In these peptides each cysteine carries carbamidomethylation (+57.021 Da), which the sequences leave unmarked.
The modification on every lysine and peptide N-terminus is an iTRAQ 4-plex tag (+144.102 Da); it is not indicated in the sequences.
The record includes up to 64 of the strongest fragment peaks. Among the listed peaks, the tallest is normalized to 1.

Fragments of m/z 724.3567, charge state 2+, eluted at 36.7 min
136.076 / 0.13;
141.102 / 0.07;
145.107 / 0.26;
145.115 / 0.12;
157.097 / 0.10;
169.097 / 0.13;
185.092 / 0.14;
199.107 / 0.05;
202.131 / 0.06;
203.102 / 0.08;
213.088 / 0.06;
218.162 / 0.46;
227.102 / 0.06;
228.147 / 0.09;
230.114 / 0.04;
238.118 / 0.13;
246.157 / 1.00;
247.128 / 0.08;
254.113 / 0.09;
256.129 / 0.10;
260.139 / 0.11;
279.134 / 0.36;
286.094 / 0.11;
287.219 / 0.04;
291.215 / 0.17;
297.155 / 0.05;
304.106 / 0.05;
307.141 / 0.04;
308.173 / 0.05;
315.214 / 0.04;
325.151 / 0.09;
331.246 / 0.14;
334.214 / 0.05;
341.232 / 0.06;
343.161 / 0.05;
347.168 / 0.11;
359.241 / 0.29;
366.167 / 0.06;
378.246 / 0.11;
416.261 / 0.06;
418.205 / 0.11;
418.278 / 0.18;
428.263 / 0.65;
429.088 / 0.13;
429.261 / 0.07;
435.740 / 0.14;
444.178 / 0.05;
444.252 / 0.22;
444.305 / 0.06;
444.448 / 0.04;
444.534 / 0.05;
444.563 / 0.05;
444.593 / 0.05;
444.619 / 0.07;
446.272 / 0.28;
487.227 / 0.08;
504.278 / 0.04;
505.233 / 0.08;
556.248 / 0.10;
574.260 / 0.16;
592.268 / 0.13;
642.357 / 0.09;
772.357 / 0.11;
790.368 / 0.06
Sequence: SDASSPTISPASSP, 0.90
Molecular formula: C57[13C]3H98N15[15N]O25; Intensity explained: 13%; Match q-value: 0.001; Taxon: Homo sapiens; Order not shown by the fragments: S1-D2, P6-T7, I8-S12, S13-P14
Labelled peaks: y2 203.102; b2 347.168; b3 418.205; b4 505.233; b5 592.268; b7 790.368; y2-H2O 185.092; y4-H2O 343.161; b4-H2O 487.227; b5-H2O 574.260; b7-H2O 772.357

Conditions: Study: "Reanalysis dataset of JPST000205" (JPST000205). Species: Homo sapiens. The sample: strain: HCT116; material: cells; health: colorectal cancer; itraq mix: metastatic clone (116, 117) vs non-metastatic parent clone (114, 115). Peptides were generated by digestion with trypsin. Mass spectrometer used: LTQ Orbitrap Velos.